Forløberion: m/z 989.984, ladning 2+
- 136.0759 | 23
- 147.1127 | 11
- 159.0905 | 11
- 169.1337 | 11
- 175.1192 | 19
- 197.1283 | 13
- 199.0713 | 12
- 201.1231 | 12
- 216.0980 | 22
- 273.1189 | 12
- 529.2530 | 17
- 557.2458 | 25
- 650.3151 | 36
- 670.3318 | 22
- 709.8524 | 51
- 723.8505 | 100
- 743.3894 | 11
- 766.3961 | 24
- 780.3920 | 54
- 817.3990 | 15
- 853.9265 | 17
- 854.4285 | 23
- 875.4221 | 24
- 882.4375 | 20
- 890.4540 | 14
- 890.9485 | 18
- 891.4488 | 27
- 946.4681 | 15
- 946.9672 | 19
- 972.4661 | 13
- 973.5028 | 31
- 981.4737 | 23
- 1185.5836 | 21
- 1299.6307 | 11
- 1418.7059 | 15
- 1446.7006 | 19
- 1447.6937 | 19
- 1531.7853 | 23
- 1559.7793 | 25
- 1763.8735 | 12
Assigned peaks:
147.11: y1
817.40: y8
743.39: b6
890.45: b7
201.12: y2-NH3
981.47: precursor-NH3^2
159.09: imm. W
Proposed peptide: RPDNFIFGQSGAGNNWAK
Match probability: 0.60
Lower-ranked matches: none in contention

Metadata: The sample was sourced from Homo sapiens. Recorded for this sample: material: cells; extract: anti-Flag immunoprecipitation. Digested with trypsin. Instrument used: Q Exactive HF. Fragmentation used: HCD.